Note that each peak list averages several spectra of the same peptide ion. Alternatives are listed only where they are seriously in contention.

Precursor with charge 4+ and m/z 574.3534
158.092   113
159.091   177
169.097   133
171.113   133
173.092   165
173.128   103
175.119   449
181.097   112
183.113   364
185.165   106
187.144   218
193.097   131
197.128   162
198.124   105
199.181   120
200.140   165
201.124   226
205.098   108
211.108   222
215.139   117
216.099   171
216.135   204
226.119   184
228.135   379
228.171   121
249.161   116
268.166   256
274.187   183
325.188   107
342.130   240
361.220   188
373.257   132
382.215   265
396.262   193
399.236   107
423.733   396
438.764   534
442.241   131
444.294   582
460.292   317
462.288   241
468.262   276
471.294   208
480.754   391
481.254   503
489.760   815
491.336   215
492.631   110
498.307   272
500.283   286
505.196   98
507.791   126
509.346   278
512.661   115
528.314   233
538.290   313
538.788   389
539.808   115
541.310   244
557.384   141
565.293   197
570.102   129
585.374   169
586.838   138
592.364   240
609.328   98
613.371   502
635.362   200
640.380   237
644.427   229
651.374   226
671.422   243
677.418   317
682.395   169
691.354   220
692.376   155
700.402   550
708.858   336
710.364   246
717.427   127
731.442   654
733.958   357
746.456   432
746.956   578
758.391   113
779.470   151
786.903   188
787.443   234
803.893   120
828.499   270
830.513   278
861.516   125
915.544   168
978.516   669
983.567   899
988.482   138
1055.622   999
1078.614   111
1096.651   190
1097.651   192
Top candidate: RLETLSKLAVKPQVSALVSVR
Confidence in the match: very high
Other contenders: none
Formula: C102H184N30O29
Monoisotopic mass: 2293.3846 Da
Bonds covered: 15 of 20
Source protein: NADPH-dependent ferric-chelate reductase (yqjH, Q46871)
Position in protein: 157-177
Protein's organism: Escherichia coli
Peak identities: {"1055.622": "y10", "731.442": "y7", "700.402": "b6", "613.371": "b5", "175.119": "y1", "733.958": "y14^2", "677.418": "y13^2", "460.292": "y4", "500.283": "b4", "830.513": "y8", "828.499": "b7", "382.215": "b3-NH3", "462.288": "b8-H2O^2", "592.364": "y11^2", "528.314": "y10^2", "471.294": "b8^2", "396.262": "int. AVKP", "361.220": "y3", "274.187": "y2", "585.374": "a5", "682.395": "b6-H2O", "570.102": "precursor-NH3^4", "861.516": "b16^2", "158.092": "y1-NH3", "399.236": "b3", "325.188": "int. PQV"}

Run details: Sample species: Escherichia coli. Fragmentation | HCD.